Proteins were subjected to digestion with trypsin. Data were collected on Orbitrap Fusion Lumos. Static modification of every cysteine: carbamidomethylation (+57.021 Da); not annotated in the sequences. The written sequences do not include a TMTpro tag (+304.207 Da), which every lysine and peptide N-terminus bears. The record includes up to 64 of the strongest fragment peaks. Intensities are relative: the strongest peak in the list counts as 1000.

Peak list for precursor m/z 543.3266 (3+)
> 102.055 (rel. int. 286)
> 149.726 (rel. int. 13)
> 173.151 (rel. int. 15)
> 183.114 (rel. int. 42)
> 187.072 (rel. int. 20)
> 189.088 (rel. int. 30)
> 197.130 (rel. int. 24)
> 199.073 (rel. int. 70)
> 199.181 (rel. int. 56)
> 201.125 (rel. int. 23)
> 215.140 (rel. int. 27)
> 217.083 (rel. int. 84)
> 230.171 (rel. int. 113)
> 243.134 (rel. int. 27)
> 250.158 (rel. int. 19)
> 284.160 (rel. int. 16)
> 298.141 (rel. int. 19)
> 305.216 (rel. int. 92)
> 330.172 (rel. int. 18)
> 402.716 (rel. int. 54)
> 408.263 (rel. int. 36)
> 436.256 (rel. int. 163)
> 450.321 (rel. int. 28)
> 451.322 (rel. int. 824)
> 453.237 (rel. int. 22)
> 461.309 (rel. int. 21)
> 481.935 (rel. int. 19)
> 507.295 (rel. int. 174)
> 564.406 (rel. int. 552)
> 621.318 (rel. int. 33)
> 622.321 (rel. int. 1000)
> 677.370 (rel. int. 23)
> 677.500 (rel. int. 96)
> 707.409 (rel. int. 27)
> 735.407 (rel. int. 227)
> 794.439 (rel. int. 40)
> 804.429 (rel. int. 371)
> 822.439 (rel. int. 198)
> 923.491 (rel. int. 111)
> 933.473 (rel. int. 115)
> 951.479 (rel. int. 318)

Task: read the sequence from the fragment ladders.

In neutral form, the 3+ precursor at m/z 543.3266 has a mass of 1626.958 Da.

The b series is read from the N-terminus and starts from a proton (1.007):
b1 436.256: +435.249 = M with the terminal +304.21
b2 507.295: +71.039 = A
b3 622.321: +115.026 = D
b4 735.407: +113.086 = L/I
b5 822.439: +87.032 = S
b6 951.479: +129.040 = E
From the final b ion to the full peptide (MH+, water subtracted): 658.48 = a stretch of undetermined residues

Result: MADLSE[658.48 Da], incomplete where a mass is shown. Mass does not tell L from I, so L stands for either.

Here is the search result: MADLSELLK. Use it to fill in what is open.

LLK(+304.21) weighs 658.470, for the gap of 658.48.
Total: 1626.951 Da calculated, 1626.958 Da from the precursor.

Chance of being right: 99%
Fragment annotation: 622.321 (b(3)); 451.322 (y(1)); 564.406 (y(2)); 804.429 (b(5)-18); 951.479 (b(6)); 102.055 (E immonium); 735.407 (b(4)); 822.439 (b(5)); 507.295 (b(2)); 436.256 (b(1)); 933.473 (b(6)-18); 923.491 (a(6)); 305.216 (intact tag); 217.083 (int SE); 199.073 (int SE-18); 183.114 (int LS-18); 794.439 (a(5)); 408.263 (a(1)); 189.088 (int SE-28); 215.140 (int EL-28); 243.134 (int EL); 707.409 (a(4)); 201.125 (int LS); 187.072 (int AD)